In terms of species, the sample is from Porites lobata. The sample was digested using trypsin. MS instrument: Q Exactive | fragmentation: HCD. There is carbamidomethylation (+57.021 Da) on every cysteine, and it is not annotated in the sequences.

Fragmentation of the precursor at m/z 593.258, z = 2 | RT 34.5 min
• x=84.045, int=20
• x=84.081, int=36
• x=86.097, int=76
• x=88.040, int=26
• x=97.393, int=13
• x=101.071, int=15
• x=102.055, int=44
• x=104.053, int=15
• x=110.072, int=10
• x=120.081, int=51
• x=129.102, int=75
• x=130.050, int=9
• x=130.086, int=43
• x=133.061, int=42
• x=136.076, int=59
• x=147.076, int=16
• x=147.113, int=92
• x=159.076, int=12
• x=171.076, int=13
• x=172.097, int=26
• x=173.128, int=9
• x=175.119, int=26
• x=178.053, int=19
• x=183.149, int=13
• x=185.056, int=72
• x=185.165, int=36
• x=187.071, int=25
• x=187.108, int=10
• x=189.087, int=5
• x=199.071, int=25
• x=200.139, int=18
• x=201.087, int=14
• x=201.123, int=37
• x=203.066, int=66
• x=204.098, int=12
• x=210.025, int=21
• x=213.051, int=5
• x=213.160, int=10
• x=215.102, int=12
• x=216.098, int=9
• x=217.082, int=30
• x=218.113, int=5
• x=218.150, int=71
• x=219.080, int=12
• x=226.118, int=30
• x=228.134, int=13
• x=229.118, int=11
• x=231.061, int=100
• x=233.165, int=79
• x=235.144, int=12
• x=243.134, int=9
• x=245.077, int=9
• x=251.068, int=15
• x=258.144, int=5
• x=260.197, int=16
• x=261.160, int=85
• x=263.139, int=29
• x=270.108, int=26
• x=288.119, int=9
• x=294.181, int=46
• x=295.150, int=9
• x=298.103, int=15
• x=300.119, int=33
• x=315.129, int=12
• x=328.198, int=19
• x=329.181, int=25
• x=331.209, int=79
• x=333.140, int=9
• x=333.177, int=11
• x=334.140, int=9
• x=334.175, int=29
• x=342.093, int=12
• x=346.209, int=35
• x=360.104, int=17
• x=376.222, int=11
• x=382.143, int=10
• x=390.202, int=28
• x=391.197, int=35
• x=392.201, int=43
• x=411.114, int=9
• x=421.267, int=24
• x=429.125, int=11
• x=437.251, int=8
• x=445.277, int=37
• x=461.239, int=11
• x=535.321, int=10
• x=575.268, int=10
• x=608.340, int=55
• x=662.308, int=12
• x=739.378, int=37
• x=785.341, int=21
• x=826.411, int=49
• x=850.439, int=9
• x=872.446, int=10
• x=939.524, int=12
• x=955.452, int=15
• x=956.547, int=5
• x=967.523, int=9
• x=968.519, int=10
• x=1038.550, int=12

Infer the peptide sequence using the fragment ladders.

Charge 2+ and m/z 593.258 put the neutral mass of the precursor at 1184.501 Da.

From a start of water plus a proton (19.018), the y ions read from the C-terminal end:
y1 147.113: +128.095 = K
y2 218.150: +71.037 = A
y3 346.209: +128.059 = Q
y4 445.277: +99.068 = V
y5 608.340: +163.063 = Y
y6 739.378: +131.038 = M
y7 826.411: +87.033 = S
y8 955.452: +129.041 = E
Step from the last y ion to MH+: 230.06 = perhaps D + D

Start at 1.007 (a proton) and follow the b series from the N-terminus:
b2 231.061: +230.054 = perhaps D + D
b3 360.104: +129.043 = E

That gives {230.054}ESMYVQAK; these steps do not settle the rest.

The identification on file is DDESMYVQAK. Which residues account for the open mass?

The gap of 230.054 is DD, calculated 230.054.
Whole peptide: calculated 1184.502 Da, measured 1184.501.

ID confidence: 0.99
Assigned peaks: {"Imm-E-H2O": 84.045, "Imm-K-NH3": 84.081, "a1+": 88.040, "Imm-Q": 101.071, "Imm-E": 102.055, "Imm-M": 104.053, "y1-H2O+": 129.102, "y1-NH3+": 130.086, "Imm-Y": 136.076, "y1+": 147.113, "y2-H2O+": 200.139, "y2-NH3+": 201.123, "a2+": 203.066, "b2-H2O+": 213.051, "y2+": 218.150, "b2+": 231.061, "y3-H2O+": 328.198, "y3-NH3+": 329.181, "b3-H2O+": 342.093, "y3+": 346.209, "b3+": 360.104, "int(SMY)": 382.143, "int(YVQ)": 391.197, "b4-H2O+": 429.125, "y4+": 445.277, "y5+": 608.340, "y6+": 739.378, "y7+": 826.411, "y8+": 955.452}